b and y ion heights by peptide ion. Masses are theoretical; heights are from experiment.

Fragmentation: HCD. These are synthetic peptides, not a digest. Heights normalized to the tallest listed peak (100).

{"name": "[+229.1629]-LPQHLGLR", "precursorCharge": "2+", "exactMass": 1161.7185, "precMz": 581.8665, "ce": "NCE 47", "MZ": [820.479,723.426,705.424,595.367,568.366,458.309,440.307,438.269,353.216,345.224,343.254,298.187,288.203,175.119], "relInt": [61.0,6.0,14.0,20.0,100.0,21.0,10.0,13.0,19.0,19.0,90.0,5.0,8.0,90.0], "ann": ["y7","y6","b4","y5","b3","y4","b2","b6^2","b4^2","y3","b1","y5^2","y2","y1"]}

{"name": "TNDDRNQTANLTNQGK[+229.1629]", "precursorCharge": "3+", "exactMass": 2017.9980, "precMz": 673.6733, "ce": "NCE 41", "MZ": [1130.482,1016.439,945.402,889.530,844.354,776.446,716.296,675.399,602.253,561.356,433.297,422.681,376.276,331.125,216.098], "relInt": [20.0,13.0,5.0,5.0,17.0,25.0,5.0,42.0,6.0,33.0,100.0,8.0,36.0,6.0,15.0], "ann": ["b10","b9","b8","y6","b7","y5","b6","y4","b5","y3","y2","b7^2","y1","b3","b2"]}

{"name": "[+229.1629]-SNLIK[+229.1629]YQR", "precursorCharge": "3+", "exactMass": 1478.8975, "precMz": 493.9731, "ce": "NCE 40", "MZ": [823.499,657.413,653.400,589.371,582.359,544.329,525.337,507.839,466.241,431.245,317.202,303.178,175.119], "relInt": [5.0,18.0,14.0,4.0,7.0,35.0,6.0,35.0,7.0,31.0,13.0,5.0,100.0], "ann": ["y4","b4","b7^2","b6^2","y7^2","b3","y6^2","b5^2","y3","b2","b1","y2","y1"]}

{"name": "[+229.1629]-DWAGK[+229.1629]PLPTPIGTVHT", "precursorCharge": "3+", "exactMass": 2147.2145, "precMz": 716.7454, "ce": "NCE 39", "MZ": [1226.730,1016.593,897.022,846.498,817.987,761.445,712.919,662.395,659.335,613.869,602.314,557.326,531.276,508.800,345.197,257.124], "relInt": [10.0,16.0,9.0,15.0,16.0,4.0,81.0,7.0,8.0,100.0,10.0,12.0,10.0,76.0,42.0,62.0], "ann": ["b7","b5","b13^2","b12^2","b11^2","b10^2","b9^2","b8^2","b4","b7^2","b3","b6^2","b2","b5^2","b1","y2"]}

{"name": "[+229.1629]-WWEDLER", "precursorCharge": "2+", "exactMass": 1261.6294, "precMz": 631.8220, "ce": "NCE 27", "MZ": [1088.525,959.482,847.394,846.398,731.371,661.315,602.329,532.273,417.246,416.250,304.162,175.119], "relInt": [23.0,10.0,43.0,73.0,16.0,4.0,6.0,17.0,100.0,20.0,2.0,58.0], "ann": ["b6","b5","y6","b4","b3","y5","b2","y4","y3","b1","y2","y1"]}

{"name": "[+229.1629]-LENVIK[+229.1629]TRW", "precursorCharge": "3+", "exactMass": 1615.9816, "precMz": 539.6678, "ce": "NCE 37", "MZ": [1274.742,932.588,819.504,798.492,685.408,628.903,586.340,578.379,573.353,472.297,466.798,462.246,361.198,343.254,205.097], "relInt": [7.0,18.0,11.0,16.0,74.0,41.0,100.0,74.0,23.0,54.0,6.0,8.0,9.0,27.0,13.0], "ann": ["y8","y5","y4","b5","b4","b7^2","b3","b6^2","y7^2","b2","y5^2","y3","y2","b1","y1"]}

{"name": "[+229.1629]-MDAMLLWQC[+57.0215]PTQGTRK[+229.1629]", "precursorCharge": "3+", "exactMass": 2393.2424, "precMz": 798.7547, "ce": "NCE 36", "MZ": [1716.942,1603.858,1490.774,1378.652,1304.694,1218.621,1176.636,1090.563,1016.605,1009.994,960.013,924.495,919.552,904.483,858.974,818.505,802.432,791.399,745.890,690.446,678.315,652.851,633.424,588.821,547.275,532.377,508.806,476.238,409.756,376.276,361.211,345.727], "relInt": [3.0,10.0,22.0,5.0,26.0,11.0,34.0,17.0,48.0,2.0,28.0,12.0,5.0,100.0,15.0,4.0,22.0,89.0,30.0,8.0,62.0,13.0,2.0,14.0,24.0,2.0,18.0,46.0,2.0,16.0,12.0,2.0], "ann": ["y12","y11","y10","b9","y9","b8","y8","b7","y7","b15^2","y14^2","y13^2","y6","b6","y12^2","y5","y11^2","b5","y10^2","y4","b4","y9^2","y3","y8^2","b3","y2","y7^2","b2","y5^2","y1","b1","y4^2"]}

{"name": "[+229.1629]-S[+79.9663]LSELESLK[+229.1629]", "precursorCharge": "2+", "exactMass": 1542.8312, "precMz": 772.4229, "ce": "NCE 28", "MZ": [1168.570,1147.677,1055.486,1034.593,968.454,947.561,839.411,818.518,726.327,705.434,597.285,576.392,510.253,489.360,397.169,376.276], "relInt": [6.0,38.0,4.0,39.0,27.0,24.0,19.0,55.0,30.0,73.0,6.0,90.0,11.0,31.0,81.0,100.0], "ann": ["b8","y8","b7","y7","b6","y6","b5","y5","b4","y4","b3","y3","b2","y2","b1","y1"]}

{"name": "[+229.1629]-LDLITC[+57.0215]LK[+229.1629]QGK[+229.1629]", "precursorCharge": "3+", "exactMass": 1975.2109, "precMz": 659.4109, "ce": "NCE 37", "MZ": [1292.776,1191.728,1058.612,945.528,918.614,817.489,800.978,785.497,772.468,759.976,708.438,703.434,684.449,646.892,596.368,571.365,561.356,516.352,459.810,458.281,433.297,376.276,343.254], "relInt": [6.0,4.0,5.0,8.0,10.0,44.0,7.0,11.0,18.0,70.0,31.0,26.0,30.0,49.0,26.0,43.0,42.0,9.0,18.0,100.0,39.0,18.0,32.0], "ann": ["y7","y6","b7","b6","y4","y10^2","b10^2","b5","b9^2","y9^2","b8^2","y8^2","b4","y7^2","y6^2","b3","y3","y5^2","y4^2","b2","y2","y1","b1"]}

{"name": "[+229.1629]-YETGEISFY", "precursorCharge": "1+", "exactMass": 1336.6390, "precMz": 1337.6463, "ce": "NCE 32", "MZ": [1156.572,1009.504,922.472,809.388,680.345,623.324,522.276,393.234], "relInt": [11.0,32.0,41.0,100.0,15.0,16.0,28.0,15.0], "ann": ["b8","b7","b6","b5","b4","b3","b2","b1"]}